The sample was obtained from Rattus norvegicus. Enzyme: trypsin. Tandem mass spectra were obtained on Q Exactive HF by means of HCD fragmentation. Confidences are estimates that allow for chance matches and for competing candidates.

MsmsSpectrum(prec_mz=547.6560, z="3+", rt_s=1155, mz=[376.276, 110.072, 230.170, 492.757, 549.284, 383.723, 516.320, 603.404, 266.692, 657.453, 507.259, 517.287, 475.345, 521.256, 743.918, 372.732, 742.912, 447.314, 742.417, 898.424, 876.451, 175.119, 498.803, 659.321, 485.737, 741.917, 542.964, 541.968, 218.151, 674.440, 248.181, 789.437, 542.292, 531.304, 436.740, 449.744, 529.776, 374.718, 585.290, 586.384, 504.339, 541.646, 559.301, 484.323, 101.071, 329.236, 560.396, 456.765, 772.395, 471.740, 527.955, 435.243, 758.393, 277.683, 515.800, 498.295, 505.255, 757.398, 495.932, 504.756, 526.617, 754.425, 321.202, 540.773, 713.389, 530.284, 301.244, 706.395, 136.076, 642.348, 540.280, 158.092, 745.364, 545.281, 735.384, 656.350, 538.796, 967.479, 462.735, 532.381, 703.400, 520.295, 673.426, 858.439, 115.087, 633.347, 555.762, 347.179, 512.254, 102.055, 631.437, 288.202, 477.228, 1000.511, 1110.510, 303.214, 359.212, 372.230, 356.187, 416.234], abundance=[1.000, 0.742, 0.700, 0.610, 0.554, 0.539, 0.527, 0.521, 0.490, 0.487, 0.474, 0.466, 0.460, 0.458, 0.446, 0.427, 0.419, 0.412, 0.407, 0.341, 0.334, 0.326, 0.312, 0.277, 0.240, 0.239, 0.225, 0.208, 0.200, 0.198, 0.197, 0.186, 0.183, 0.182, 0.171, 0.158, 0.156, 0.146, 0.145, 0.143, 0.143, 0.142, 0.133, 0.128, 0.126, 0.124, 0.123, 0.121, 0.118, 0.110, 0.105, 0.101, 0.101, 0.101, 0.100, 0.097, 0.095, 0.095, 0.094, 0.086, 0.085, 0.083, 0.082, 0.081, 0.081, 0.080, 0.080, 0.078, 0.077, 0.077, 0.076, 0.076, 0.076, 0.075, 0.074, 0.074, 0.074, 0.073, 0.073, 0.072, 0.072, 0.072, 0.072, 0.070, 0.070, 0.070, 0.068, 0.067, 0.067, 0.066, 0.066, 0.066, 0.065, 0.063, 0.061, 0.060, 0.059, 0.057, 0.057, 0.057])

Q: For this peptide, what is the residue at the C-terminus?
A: K = lysine.

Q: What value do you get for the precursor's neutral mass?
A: 1639.946 Da [(m/z − 1.00728) × 3].

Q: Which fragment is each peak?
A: 376.276 y1+ | 230.170 whole tag | 492.757 b9++ | 657.453 y4+ | 447.314 y2+ | 541.646 parent-H2O+++ | 559.301 b5+ | 560.396 y3+ | 435.243 b8++ | 713.389 b7+ | 656.350 b6+ | 967.479 b9-NH3+ | 633.347 b12++

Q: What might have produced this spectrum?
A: (tmt)-GTGGGPGRDPIAK(tmt)
ID confidence: 0.99

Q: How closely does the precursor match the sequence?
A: The calculated value is m/z 547.6543, and the resulting error is +3.1 ppm.

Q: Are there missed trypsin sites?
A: 1, on the C-terminal side of R8.

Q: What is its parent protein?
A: A-kinase anchoring protein 17A (Akap17a, F1MAF2), residues 586 to 598.